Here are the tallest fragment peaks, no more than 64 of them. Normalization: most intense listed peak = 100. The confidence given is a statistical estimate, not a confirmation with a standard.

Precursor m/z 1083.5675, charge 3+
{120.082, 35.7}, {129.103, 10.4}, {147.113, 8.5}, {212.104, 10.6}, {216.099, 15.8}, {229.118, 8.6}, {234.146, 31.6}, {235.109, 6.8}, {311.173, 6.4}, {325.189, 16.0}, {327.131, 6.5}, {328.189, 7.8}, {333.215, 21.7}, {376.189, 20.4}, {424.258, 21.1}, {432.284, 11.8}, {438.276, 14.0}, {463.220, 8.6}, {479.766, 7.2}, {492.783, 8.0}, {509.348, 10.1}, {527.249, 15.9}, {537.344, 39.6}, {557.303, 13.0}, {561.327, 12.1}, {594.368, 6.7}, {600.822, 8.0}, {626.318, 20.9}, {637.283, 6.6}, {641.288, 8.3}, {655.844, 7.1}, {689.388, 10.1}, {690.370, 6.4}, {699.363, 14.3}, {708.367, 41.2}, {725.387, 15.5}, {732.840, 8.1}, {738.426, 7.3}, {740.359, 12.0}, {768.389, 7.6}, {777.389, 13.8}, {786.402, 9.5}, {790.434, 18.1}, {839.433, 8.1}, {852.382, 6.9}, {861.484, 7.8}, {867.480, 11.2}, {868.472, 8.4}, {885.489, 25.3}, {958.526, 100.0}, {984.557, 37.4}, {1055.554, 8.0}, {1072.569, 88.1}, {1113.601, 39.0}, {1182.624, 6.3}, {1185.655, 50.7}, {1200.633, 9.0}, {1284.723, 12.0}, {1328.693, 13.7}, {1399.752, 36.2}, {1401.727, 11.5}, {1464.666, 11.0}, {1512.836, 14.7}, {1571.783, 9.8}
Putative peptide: VPNLIGGSFVESQSSSFIDVINPATQEVVSK [0.85]; or PVNLIGGSFVESQSSSFIDVINPATQEVVSK [0.15]
The order of two neighbouring residues is in doubt.
Mods: none; Theoretical neutral mass: 3247.6612 Da; Error: +6.0 ppm; Intensity explained: 78%; Cleavages seen: 23 of 30; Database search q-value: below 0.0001
Ion assignments (first sequence):
147.11 → y1
234.15 → y2
333.22 → y3
432.28 → y4
561.33 → y5
689.39 → y6
790.43 → y7
958.53 → y9
479.77 → y9++
1072.57 → y10
1185.66 → y11
1284.72 → y12
1399.75 → y13
1512.84 → y14
311.17 → b3
424.26 → b4
537.34 → b5
594.37 → b6
738.43 → b8
885.49 → b9
984.56 → b10
1113.60 → b11
1200.63 → b12
1328.69 → b13
129.10 → y1-H2O
867.48 → b9-H2O
1182.62 → b12-H2O
1571.78 → b16-H2O
509.35 → a5
212.10 → int PN
216.10 → int SQ
229.12 → int VE
235.11 → int SF
325.19 → int PNL
328.19 → int IDV
376.19 → int FVE
438.28 → int PNLI
463.22 → int SFVE
527.25 → int PATQE
626.32 → int PATQEV
120.08 → Imm-F

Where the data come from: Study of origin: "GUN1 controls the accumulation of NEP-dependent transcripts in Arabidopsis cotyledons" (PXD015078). The analysed material came from Arabidopsis thaliana. Conditions of this sample: strain: Col-0; genotype: wild type; material: seedlings (cotyledons); treatment: lincomycin; time: 6 days after sowing; extract: soluble protein fraction. The digesting enzyme was trypsin. The data come from Q Exactive.